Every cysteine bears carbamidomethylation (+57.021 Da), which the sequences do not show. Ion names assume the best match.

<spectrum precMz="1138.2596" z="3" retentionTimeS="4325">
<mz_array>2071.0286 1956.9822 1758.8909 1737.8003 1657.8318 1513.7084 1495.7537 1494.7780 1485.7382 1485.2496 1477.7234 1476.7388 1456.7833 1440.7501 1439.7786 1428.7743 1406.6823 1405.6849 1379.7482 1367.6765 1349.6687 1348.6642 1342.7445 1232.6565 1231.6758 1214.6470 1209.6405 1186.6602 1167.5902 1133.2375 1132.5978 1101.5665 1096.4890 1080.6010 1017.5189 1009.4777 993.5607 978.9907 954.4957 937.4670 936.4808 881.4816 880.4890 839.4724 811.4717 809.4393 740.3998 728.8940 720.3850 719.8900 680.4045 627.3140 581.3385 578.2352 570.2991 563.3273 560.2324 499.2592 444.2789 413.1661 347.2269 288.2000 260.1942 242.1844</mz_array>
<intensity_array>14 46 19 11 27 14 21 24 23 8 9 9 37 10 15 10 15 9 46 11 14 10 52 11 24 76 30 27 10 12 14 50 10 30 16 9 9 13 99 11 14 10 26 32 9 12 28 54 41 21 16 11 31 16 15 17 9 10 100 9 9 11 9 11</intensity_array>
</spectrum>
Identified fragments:
m/z 260.1942: y2
m/z 347.2269: y3
m/z 444.2789: y4
m/z 581.3385: y5
m/z 680.4045: y6
m/z 809.4393: y7
m/z 880.4890: y8
m/z 993.5607: y9
m/z 1080.6010: y10
m/z 1209.6405: y11
m/z 1379.7482: y13
m/z 1494.7780: y14
m/z 1657.8318: y15
m/z 1758.8909: y16
m/z 1956.9822: y18
m/z 978.9907: y18 2+
m/z 2071.0286: y19
m/z 499.2592: b4
m/z 570.2991: b5
m/z 627.3140: b6
m/z 740.3998: b7
m/z 839.4724: b8
m/z 954.4957: b9
m/z 1101.5665: b10
m/z 1214.6470: b11
m/z 1342.7445: b12
m/z 1456.7833: b13
m/z 728.8940: b13 2+
m/z 1017.5189: b18 2+
m/z 1485.2496: b27 2+
m/z 242.1844: y2-H2O
m/z 563.3273: y5-H2O
m/z 936.4808: b9-H2O
m/z 937.4670: b9-NH3
m/z 719.8900: b13-H2O 2+
m/z 720.3850: b13-NH3 2+
m/z 1476.7388: b27-NH3 2+
m/z 811.4717: a8
m/z 1186.6602: a11
ID: RDNIAGLVDFLKNPTTYDGLESIAEVHPSIK
Reliability: confident, 99%
Monoisotopic mass: 3411.7674 Da
Share of listed intensity explained: 78%
Backbone bonds with an ion: 24 of 30
From protein: Photosystem II extrinsic protein V (psbV, A0T0C6)
Protein positions: 92-122
Measured neutral mass: 3411.757 Da
Order not shown by the fragments: R1-I4, P14-T15, G19-L20, I30-K31

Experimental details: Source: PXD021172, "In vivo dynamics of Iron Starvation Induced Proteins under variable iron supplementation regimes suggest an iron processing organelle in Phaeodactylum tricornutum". This sample is of Phaeodactylum tricornutum origin. The digesting enzyme was trypsin. Instrument = Q Exactive Plus.